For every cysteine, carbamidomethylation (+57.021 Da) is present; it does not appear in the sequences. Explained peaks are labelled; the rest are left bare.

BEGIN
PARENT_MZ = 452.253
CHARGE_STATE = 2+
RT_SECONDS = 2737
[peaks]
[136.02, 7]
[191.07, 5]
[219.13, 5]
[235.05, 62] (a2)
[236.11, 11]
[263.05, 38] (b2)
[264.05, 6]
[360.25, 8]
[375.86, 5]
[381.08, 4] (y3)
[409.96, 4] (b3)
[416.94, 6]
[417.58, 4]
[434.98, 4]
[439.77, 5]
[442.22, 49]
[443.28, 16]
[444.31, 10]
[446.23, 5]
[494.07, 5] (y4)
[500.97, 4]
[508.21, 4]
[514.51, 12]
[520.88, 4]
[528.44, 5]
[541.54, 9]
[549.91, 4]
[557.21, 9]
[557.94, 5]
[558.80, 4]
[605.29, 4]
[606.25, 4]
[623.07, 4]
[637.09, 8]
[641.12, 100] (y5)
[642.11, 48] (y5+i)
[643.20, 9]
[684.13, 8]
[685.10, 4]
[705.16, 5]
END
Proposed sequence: YVFIAYK
Probability correct: 80%
Also possible: another sequence or form (20%)

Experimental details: Digestion was done with trypsin. Fragmentation: CID. MS2 resolution: low (0.5 m/z tolerance).